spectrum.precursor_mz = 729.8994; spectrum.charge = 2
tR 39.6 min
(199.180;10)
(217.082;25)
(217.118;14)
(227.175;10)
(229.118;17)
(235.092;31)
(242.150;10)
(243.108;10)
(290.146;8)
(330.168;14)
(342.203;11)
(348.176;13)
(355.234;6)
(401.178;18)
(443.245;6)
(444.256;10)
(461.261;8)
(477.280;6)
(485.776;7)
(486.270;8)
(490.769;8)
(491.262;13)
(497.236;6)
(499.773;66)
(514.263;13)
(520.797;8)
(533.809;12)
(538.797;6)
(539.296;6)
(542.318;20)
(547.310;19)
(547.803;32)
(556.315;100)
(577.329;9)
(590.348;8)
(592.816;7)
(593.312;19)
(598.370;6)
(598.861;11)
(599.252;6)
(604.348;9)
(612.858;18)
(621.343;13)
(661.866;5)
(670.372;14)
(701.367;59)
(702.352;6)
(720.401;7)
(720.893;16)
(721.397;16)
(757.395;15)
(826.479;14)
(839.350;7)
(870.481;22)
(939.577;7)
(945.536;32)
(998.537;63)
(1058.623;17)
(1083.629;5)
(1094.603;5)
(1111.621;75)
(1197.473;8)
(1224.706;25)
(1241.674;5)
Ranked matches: {"ASNQISRLQLIDT": "very strong"}
Modified residues: none
Chemical formula: C61H107N19O22
Measured neutral mass: 1457.784 Da
Stretches of unproven order: A1-Q4, S6-R7
Fragment assignments: 556.315 -> b10++, 1111.621 -> b10, 499.773 -> b9++, 998.537 -> b9, 547.803 -> b10-NH3++, 945.536 -> y8, 235.092 -> y2, 1224.706 -> b11, 217.082 -> y2-H2O, 870.481 -> b8, 547.310 -> b10-H2O++, 401.178 -> b4, 612.858 -> b11++, 229.118 -> internal ID, 1058.623 -> y9, 721.397 -> p-H2O++ M+1, 720.893 -> p-H2O++, 757.395 -> b7, 330.168 -> y3-H2O, 670.372 -> b12++, 348.176 -> y3, 514.263 -> b5, 491.262 -> b9-NH3++, 342.203 -> internal LID, 227.175 -> internal LI, 199.180 -> internal LI-CO, 243.108 -> internal NQ, 242.150 -> internal QI, 604.348 -> b11-NH3++, 486.270 -> a5, 461.261 -> y4, 490.769 -> b9-H2O++, 497.236 -> b5-NH3, 355.234 -> internal LQL, 1083.629 -> a10, 1094.603 -> b10-NH3

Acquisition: Recorded for this sample: run type: standard. Fragmentation type: HCD. These are synthetic peptides, not a digest.